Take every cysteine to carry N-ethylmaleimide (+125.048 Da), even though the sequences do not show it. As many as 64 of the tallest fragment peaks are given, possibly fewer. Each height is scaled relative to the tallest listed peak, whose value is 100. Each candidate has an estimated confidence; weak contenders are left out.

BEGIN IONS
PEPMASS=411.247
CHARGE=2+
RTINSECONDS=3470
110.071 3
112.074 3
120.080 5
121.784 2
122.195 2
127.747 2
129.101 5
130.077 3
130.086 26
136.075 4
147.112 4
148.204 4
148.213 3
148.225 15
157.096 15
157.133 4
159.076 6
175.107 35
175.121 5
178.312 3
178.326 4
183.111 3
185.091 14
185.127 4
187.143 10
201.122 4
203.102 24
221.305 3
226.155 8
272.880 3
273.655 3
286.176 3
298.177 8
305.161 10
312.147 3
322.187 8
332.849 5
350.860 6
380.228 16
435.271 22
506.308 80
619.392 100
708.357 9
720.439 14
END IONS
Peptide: TTLAIFR
Est. probability: 0.99
Other possibilities: n/a
Elemental formula: C38H64N10O10
Monoisotopic mass: 820.4807 Da
Matched intensity: 66%
Bonds covered: 6 of 6
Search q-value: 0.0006
Measured neutral mass: 820.479 Da
Peak assignments: imm. F (120.080) | int(LA-CO) (157.133) | a2 (175.107) | y1 (175.121) | b2-H2O (185.091) | int(LA) (185.127) | b2 (203.102) | int(TLA) (286.176) | b3-H2O (298.177) | y2-NH3 (305.161) | y2 (322.187) | y3 (435.271) | y4 (506.308) | y5 (619.392) | y6 (720.439)

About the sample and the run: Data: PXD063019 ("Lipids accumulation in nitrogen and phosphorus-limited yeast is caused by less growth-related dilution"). Organisms in this study: Yarrowia lipolytica and Rhodotorula toruloides. Conditions of this sample: strain: IFO0880; material: cells; method: label-free data-dependent acquisition, Orbitrap Fusion Lumos. Enzyme used for proteolysis: trypsin. Precursor fragmentation: HCD.